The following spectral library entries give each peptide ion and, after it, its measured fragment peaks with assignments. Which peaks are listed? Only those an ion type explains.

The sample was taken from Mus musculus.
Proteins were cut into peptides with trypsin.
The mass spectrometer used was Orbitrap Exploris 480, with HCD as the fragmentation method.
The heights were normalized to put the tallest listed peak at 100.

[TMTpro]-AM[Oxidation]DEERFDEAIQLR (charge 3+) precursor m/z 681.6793
120.081;13 [immonium F],158.093;14 [y1-NH3+],175.120;51 [y1+],271.178;12 [y2-NH3+],376.253;10 [b1+],416.263;10 [y3+],
574.317;45 [y9++],600.385;26 [y5+],638.838;41 [y10++],660.346;100 [precursor-CH4SO+++],703.360;57 [y11++],729.428;50 [y6+],
760.874;9 [y12++],844.456;21 [y7+],991.525;27 [y8+]
Confidence in the match: high

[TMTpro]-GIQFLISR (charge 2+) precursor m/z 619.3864
120.081;100 [immonium F],158.093;15 [y1-NH3+],175.120;67 [y1+],305.215;42 [intact tag],362.237;8 [b1+],475.322;13 [b2+],
603.382;26 [b3+],750.452;27 [b4+],863.538;14 [b5+]
Confidence in the match: high

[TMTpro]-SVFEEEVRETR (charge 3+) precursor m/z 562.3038
120.082;78 [immonium F],175.120;47 [y1+],276.169;100 [y2+],277.121;8 [internal-FE],330.696;62 [y5++],392.249;23 [b1+],
395.218;16 [y6++],405.213;15 [y3+],459.740;30 [y7++],491.320;54 [b2+],544.288;20 [y4-NH3+],597.795;16 [y9++],
638.389;30 [b3+],640.849;8 [b8++],643.357;28 [y5-NH3+],660.384;12 [y5+],767.433;24 [b4+],772.400;18 [y6-NH3+],
789.427;9 [y6+],901.445;23 [y7-NH3+],1025.519;14 [b6+],1030.488;24 [y8-NH3+],1177.559;38 [y9-NH3+],1194.583;13 [y9+],
1276.635;13 [y10-NH3+]
Confidence in the match: high

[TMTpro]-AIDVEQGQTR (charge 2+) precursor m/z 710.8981
158.093;9 [y1-NH3+],175.121;46 [y1+],259.142;10 [y2-NH3+],305.217;15 [intact tag],376.255;29 [b1+],461.251;15 [y4+],
489.339;15 [b2+],589.308;41 [y5+],604.367;58 [b3+],703.437;27 [b4+],817.422;100 [y7+],832.482;26 [b5+],
932.453;16 [y8+],1045.536;11 [y9+]
Confidence in the match: high

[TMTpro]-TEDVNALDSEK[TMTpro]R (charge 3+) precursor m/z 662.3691
175.120;100 [y1+],304.217;23 [y2++],305.217;38 [intact tag],412.255;82 [y4++],590.398;30 [y2-NH3+],607.426;25 [y2+],
650.337;99 [b3+],668.385;85 [y9++],749.406;53 [b4+],823.504;39 [y4+],863.451;48 [b5+],934.487;43 [b6+],
938.530;29 [y5+],1051.617;22 [y6+],1162.605;38 [b8+],1236.699;41 [y8+]
Confidence in the match: high